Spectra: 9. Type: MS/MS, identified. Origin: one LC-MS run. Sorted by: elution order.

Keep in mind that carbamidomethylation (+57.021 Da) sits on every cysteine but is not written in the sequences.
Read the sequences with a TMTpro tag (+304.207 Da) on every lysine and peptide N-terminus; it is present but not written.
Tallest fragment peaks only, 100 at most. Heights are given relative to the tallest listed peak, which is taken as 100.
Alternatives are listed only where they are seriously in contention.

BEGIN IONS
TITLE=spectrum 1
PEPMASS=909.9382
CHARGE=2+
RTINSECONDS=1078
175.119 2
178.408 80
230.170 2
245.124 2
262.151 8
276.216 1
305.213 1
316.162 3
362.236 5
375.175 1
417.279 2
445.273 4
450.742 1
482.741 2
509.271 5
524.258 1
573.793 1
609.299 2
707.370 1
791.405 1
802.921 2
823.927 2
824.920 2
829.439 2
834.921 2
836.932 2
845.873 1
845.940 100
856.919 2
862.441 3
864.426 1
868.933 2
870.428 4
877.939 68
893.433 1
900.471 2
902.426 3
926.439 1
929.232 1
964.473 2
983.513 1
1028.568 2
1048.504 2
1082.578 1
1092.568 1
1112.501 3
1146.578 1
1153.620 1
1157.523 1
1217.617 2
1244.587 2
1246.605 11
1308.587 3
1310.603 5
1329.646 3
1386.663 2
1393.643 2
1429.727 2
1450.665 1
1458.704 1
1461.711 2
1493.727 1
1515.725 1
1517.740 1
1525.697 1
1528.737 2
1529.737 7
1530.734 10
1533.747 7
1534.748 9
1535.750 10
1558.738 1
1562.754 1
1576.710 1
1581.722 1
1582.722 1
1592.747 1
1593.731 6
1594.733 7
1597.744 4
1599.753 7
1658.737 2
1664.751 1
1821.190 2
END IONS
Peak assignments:
mz,ion
175.119,y1+
245.124,y2-NH3+
262.151,y2+
305.213,tag ion
362.236,b1+
445.273,b2-CH4SO+
509.271,b2+
609.299,y5+
707.370,b4+
791.405,y7-CH4SO+
829.439,b6-CH4SO+
862.441,y8-CH4SO+
877.939,precursor-CH4SO++
893.433,b6+
900.471,b7-CH4SO+
926.439,y8+
964.473,b7+
1048.504,y10-CH4SO+
1112.501,y10+
1146.578,b9-CH4SO+
1217.617,b10-CH4SO+
1246.605,y12-CH4SO+
1310.603,y12+
1393.643,y13-CH4SO+
1493.727,b12-CH4SO+
Call: GM(+15.99)PTGEAM(+15.99)VAFESR (confidence 0.90)

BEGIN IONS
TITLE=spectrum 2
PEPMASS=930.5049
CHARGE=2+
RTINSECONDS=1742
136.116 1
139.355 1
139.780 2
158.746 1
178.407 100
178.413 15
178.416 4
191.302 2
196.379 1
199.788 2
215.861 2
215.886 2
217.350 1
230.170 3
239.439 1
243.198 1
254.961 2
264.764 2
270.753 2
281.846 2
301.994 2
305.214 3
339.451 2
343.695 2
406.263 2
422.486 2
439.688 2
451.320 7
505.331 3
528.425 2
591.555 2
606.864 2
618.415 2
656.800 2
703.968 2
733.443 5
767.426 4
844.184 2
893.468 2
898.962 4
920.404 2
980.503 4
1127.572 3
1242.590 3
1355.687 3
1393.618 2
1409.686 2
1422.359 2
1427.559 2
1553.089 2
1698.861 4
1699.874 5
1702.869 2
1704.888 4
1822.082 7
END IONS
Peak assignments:
mz,ion
305.214,tag ion
406.263,b1+
451.320,y1+
505.331,b2+
618.415,b3+
733.443,b4+
767.426,y4+
893.468,b5+
980.503,b6+
1127.572,y7+
1242.590,y8+
1355.687,y9+
1409.686,b10+
Call: TVIDCSISNDK (confidence 0.99)

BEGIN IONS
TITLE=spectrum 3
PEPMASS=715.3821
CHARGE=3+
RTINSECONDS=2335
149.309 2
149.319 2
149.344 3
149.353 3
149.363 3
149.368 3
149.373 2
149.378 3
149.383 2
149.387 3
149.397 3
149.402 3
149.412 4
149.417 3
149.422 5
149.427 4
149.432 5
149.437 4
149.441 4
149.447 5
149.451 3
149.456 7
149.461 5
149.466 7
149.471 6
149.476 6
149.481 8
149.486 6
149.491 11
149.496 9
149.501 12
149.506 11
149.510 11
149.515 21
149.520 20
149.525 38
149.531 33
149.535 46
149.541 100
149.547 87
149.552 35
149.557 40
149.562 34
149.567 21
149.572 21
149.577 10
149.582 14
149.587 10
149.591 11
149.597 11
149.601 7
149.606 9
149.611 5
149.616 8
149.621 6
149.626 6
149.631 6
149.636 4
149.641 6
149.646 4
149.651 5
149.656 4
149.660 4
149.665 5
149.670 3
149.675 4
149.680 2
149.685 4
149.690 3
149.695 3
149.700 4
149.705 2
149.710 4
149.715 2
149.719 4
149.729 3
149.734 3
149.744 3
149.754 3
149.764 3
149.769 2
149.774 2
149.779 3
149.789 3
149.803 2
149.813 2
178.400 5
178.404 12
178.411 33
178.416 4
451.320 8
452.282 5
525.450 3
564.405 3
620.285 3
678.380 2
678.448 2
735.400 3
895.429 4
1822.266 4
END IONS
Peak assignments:
mz,ion
451.320,y1+
452.282,b1+
564.405,y2+
678.380,b3+
678.448,y3+
735.400,b4+
895.429,b5+
Call: FPEGCTNEVQNIK (confidence 0.90)

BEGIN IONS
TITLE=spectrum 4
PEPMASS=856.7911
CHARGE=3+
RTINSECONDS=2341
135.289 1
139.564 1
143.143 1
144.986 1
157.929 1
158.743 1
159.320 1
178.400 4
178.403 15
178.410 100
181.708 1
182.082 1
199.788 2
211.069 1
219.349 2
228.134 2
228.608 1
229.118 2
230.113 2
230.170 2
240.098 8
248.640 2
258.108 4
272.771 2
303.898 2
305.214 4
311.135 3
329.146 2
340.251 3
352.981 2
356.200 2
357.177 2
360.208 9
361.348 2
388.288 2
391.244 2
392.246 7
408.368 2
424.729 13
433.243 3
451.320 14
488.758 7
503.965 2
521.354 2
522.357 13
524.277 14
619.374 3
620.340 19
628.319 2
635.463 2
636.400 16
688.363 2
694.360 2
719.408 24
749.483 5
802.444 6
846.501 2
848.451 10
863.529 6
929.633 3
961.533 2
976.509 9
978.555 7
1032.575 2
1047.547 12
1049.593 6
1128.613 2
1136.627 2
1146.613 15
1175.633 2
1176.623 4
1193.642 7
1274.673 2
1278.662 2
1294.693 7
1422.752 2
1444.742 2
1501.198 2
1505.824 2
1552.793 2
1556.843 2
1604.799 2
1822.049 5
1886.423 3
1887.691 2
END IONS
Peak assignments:
mz,ion
228.134,internal VQ
229.118,internal VE
230.113,internal QT
240.098,internal EQ-H2O
258.108,internal EQ
305.214,tag ion
311.135,internal EQA-H2O
329.146,internal EQA
357.177,internal VEQ
392.246,b1+
451.320,y1+
522.357,y2+
619.374,y3-NH3+
620.340,b3+
636.400,y3+
719.408,b4+
749.483,y4+
846.501,y5-NH3+
848.451,b5+
863.529,y5+
961.533,y6-NH3+
976.509,b6+
978.555,y6+
1047.547,b7+
1049.593,y7+
1128.613,b8-H2O+
1136.627,y8+
1146.613,b8+
1175.633,y9-H2O+
1176.623,y9-NH3+
1193.642,y9+
1274.673,b9+
1294.693,y10+
1422.752,y11+
Call: SPMVEQAVQTGSADNLNAK (confidence 0.99)

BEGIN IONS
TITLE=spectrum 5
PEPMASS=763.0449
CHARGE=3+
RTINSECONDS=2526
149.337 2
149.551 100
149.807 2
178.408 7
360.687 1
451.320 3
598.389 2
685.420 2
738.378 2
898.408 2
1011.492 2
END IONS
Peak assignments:
mz,ion
451.320,y1+
598.389,y2+
685.420,y3+
738.378,b4+
898.408,b5+
1011.492,b6+
Call: M(+15.99)QSACLLSDM(+15.99)ESFK (confidence 0.90)

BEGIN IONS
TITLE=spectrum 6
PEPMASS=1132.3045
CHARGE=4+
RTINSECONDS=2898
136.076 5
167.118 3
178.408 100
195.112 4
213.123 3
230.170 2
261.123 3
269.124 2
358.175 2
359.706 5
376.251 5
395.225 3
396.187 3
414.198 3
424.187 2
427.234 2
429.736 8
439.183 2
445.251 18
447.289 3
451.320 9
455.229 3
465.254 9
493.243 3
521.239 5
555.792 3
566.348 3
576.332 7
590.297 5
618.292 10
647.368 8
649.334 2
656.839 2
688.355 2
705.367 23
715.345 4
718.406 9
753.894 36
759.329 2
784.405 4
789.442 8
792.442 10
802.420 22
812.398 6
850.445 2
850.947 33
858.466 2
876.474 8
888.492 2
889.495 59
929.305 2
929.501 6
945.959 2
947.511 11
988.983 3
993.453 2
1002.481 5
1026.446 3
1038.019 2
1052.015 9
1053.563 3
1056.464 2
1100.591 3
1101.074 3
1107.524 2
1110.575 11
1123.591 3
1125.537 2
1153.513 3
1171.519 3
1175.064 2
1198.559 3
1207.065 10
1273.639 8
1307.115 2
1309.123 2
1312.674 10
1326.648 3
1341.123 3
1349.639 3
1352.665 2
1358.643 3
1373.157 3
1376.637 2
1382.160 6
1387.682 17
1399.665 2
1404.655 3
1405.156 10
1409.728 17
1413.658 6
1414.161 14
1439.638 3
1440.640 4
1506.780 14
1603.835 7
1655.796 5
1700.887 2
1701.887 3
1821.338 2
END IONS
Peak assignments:
mz,ion
136.076,immonium Y
167.118,internal PP-CO
195.112,internal PP
261.123,internal PY
269.124,internal NPG
358.175,internal PPY
376.251,b1+
414.198,internal PTSQ
424.187,internal PYY
439.183,internal PPED
445.251,y5++
447.289,b2+
451.320,y1+
455.229,internal PPPY
521.239,internal PPYY
566.348,y2+
576.332,b3+
618.292,internal PPPYY
647.368,b4+
649.334,internal PPPPPY
656.839,y8++
705.367,y9++
715.345,internal PPPPYY
718.406,b5+
753.894,y10++
789.442,b6+
792.442,y4+
802.420,y11++
850.947,y12++
858.466,b7-H2O+
876.474,b7+
889.495,y5+
929.501,b8-H2O+
947.511,b8+
1002.481,b17++
1052.015,b18++
1110.575,b9+
1198.559,b20-NH3++
1207.065,b20++
1273.639,b10+
1312.674,y8+
1341.123,b23-NH3++
1349.639,b23++
1387.682,b11+
1404.655,b24-H2O++
1405.156,b24-NH3++
1409.728,y9+
1413.658,b24++
1414.161,b24++ isotope
1506.780,y10+
1603.835,y11+
1655.796,b14+
1700.887,y12+
1701.887,y12+ isotope
Call: AAEAAASAYYNPGNPHNVYM(+15.99)PTSQPPPPPYYPPEDK (confidence 0.99)

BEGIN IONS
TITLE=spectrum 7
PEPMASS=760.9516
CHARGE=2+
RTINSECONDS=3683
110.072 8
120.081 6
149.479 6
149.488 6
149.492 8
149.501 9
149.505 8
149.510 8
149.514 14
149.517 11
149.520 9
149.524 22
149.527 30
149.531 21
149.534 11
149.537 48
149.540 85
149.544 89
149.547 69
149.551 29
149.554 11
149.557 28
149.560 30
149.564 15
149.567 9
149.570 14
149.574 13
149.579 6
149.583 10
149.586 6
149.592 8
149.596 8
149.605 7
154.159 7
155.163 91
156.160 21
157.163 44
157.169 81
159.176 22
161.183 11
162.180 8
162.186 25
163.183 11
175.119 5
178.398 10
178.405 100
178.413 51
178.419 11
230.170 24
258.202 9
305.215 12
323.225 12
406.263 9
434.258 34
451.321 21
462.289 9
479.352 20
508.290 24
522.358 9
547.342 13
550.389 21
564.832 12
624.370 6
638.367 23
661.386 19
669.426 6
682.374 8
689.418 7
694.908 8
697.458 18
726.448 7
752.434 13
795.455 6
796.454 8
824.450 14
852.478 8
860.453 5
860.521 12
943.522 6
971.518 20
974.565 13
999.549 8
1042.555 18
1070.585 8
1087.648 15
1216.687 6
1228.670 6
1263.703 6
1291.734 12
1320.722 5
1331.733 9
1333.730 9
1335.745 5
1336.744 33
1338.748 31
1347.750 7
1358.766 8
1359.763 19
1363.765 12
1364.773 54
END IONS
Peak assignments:
mz,ion
120.081,immonium F
305.215,tag ion
406.263,b1+
451.321,y1+
522.358,y2+
669.426,y3+
726.448,y4+
752.434,precursor-NH3++
795.455,b4+
852.478,b5+
999.549,b6+
1070.585,b7+
Call: TIFEGFAK (confidence 0.90)

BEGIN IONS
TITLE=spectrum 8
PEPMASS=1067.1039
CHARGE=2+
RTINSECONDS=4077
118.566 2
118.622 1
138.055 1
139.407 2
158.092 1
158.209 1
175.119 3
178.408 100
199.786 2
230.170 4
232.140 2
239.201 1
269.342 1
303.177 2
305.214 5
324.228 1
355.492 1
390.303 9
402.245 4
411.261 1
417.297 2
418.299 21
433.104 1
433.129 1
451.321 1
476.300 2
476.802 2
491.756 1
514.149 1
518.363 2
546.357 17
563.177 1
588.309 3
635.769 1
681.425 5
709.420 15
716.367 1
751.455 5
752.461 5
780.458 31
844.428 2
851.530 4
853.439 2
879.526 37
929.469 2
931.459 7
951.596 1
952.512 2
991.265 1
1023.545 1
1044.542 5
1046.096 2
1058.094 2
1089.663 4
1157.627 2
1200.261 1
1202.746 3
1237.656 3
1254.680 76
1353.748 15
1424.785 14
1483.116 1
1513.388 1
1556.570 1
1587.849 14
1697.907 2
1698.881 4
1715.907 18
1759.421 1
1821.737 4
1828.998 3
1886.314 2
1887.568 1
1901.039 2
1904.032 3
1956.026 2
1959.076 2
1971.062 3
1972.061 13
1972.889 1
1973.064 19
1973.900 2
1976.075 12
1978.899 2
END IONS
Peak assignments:
mz,ion
158.092,y1-NH3+
175.119,y1+
232.140,y2+
303.177,y3+
305.214,tag ion
324.228,internal PII
390.303,a1+
402.245,y4+
411.261,internal PIIS
418.299,b1+
518.363,a2+
546.357,b2+
588.309,y6+
681.425,a3+
709.420,b3+
716.367,y7+
752.461,a4+
780.458,b4+
844.428,y8+
851.530,a5+
879.526,b5+
931.459,y9+
1044.542,y10+
1058.094,precursor-H2O++
1089.663,b7+
1157.627,y11+
1202.746,b8+
1237.656,y12-NH3+
1254.680,y12+
1353.748,y13+
1424.785,y14+
1587.849,y15+
1697.907,y16-H2O+
1698.881,y16-NH3+
1715.907,y16+
1959.076,b16+
Call: LQYAVPIISQQGEVAGR (confidence 0.99)

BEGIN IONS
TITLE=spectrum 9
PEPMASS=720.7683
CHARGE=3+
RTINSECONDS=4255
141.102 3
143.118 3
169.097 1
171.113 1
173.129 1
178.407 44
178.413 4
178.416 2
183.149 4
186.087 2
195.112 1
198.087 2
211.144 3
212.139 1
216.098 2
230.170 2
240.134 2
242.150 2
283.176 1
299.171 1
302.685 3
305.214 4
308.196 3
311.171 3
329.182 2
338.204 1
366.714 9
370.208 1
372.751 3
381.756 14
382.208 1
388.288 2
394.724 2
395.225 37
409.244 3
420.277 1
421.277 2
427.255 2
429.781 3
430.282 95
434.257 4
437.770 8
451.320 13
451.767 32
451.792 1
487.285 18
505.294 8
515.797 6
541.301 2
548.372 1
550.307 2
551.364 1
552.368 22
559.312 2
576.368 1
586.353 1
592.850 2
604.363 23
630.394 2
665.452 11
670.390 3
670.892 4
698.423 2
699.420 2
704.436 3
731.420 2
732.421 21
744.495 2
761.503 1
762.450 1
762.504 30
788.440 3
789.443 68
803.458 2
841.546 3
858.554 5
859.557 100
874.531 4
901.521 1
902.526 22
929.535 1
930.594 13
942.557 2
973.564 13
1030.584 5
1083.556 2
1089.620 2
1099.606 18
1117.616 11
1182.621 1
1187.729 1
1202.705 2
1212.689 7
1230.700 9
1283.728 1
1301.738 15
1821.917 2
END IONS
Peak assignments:
mz,ion
141.102,internal AP-CO
143.118,internal AV-CO
169.097,internal AP
171.113,internal AV
183.149,internal PL-CO
186.087,internal QG
195.112,internal PP
198.087,internal AGS-H2O
211.144,internal PL
216.098,internal AGS
242.150,internal GIA
299.171,internal AVQ
305.214,tag ion
308.196,internal PPL
329.182,internal IAGS
370.208,internal QGIA
372.751,y4-H2O++
381.756,y4++
409.244,internal PPLT
421.277,y5-H2O++
430.282,y5++
434.257,b1+
451.320,y1+
487.285,b2-H2O+
505.294,b2+
552.368,y2+
576.368,a3+
586.353,b3-H2O+
604.363,b3+
665.452,y3+
732.421,b4+
744.495,y4-H2O+
762.504,y4+
789.443,b5+
841.546,y5-H2O+
859.557,y5+
874.531,a6+
902.526,b6+
930.594,y6+
973.564,b7+
1030.584,b8+
1089.620,a9+
1099.606,b9-H2O+
1117.616,b9+
1187.729,y9+
1202.705,a10+
1212.689,b10-H2O+
1230.700,b10+
1283.728,b11-H2O+
1301.738,b11+
Call: EAVQGIAGSLAPPLTK (confidence 0.99)

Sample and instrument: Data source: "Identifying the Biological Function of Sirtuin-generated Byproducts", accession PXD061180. Organism(s): Homo sapiens. The sample: strain: HCT116; material: cell lysate; extract: soluble fraction after 48-58 °C heat gradient; multiplexed treatments: water control, O-acetyl-ADP-ribose, ADP-ribose, nicotinamide, NAD, AMP (1 mM each). Proteins were proteolysed with trypsin. Fragmentation by HCD; spectra measured on Orbitrap Fusion Lumos.